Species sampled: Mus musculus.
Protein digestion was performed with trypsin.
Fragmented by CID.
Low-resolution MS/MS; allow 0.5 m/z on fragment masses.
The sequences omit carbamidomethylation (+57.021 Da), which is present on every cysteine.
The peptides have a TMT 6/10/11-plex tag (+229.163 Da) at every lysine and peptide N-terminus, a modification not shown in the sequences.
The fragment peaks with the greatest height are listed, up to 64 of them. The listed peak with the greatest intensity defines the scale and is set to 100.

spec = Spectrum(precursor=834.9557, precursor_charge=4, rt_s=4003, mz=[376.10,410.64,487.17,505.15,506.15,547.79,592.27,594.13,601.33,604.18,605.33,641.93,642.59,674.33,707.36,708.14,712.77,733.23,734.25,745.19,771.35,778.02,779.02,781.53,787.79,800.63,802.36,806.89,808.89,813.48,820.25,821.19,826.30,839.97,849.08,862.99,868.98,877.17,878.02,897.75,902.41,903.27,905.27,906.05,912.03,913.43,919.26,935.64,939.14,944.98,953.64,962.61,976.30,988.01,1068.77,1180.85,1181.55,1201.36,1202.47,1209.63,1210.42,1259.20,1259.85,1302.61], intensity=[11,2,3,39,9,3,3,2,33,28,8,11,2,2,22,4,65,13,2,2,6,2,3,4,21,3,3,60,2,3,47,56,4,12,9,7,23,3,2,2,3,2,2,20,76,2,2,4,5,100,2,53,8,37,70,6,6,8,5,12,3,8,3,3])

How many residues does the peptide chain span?
It has 24 residues.

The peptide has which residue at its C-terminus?
Lysine (K)

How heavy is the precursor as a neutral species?
M = (m/z − 1.00728) × 4 = 3335.794 Da.

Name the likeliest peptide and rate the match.
KLEGNRQEQVPGEPDPQGVSEVEK
Match probability: 0.99

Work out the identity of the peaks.
376.10 → y1
505.15 → y2
604.18 → y3
733.23 → y4
820.25 → y5
919.26 → y6
976.30 → y7
1201.36 → y9
601.33 → y9++
849.08 → y14++
771.35 → b9++
821.19 → b10++
641.93 → b13+++
1068.77 → b15++
712.77 → b15+++
787.79 → b17+++
1209.63 → b18++
806.89 → b18+++
1259.20 → b19++
1302.61 → b20++
912.03 → b21+++
944.98 → b22+++
988.01 → b23+++
487.17 → y2-H2O
802.36 → y5-H2O
902.41 → y6-NH3
707.36 → b8++ or y11++
839.97 → y14-H2O++ or b19+++
962.61 → b13++ or y16++
506.15 → y2 M+1
605.33 → y3 M+1
734.25 → y4 M+1
903.27 → y6-NH3 M+1
1202.47 → y9 M+1

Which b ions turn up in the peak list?
b9, b10, b13, b15, b17, b18, b19, b20, b21, b22 and b23.

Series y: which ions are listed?
y1, y2, y3, y4, y5, y6, y7, y9 and y14.

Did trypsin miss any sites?
Yes: after K1 and R6 (2 in all).

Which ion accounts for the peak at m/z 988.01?
That's b23+++ at m/z 988.01, in other words the first 23 residues (KLEGNRQEQVPGEPDPQGVSEVE), charge 3+.